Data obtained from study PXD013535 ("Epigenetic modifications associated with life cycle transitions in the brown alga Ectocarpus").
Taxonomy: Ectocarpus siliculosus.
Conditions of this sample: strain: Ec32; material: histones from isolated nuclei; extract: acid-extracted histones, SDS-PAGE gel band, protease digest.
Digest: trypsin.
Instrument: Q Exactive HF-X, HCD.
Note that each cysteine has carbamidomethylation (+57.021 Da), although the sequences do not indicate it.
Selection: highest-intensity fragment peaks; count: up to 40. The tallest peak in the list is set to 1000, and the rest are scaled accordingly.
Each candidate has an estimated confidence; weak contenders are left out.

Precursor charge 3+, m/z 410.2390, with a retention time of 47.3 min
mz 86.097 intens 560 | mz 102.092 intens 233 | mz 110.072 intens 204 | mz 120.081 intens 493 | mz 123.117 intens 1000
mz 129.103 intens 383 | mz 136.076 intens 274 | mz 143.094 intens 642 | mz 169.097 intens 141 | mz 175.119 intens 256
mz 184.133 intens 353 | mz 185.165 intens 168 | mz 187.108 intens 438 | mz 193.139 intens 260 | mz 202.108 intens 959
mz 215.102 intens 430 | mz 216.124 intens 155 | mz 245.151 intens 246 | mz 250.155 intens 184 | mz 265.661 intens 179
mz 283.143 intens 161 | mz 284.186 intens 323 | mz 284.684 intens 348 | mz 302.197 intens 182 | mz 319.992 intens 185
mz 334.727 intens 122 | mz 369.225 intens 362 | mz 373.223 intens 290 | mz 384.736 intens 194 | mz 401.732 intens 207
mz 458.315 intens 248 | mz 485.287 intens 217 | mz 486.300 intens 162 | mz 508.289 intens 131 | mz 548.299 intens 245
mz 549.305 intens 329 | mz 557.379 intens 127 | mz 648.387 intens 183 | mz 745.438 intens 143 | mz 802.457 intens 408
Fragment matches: 648.387 is y5 | 745.438 is y6 | 373.223 is y6^2 | 802.457 is y7 | 401.732 is y7^2 | 215.102 is b2 | 129.103 is y1-18 | 265.661 is y4-17^2 | 187.108 is a2 | 86.097 is L/I immonium | 120.081 is F immonium
Interpretation: VDVLGPTFRPK, 0.70
Observed mass: 1227.695 Da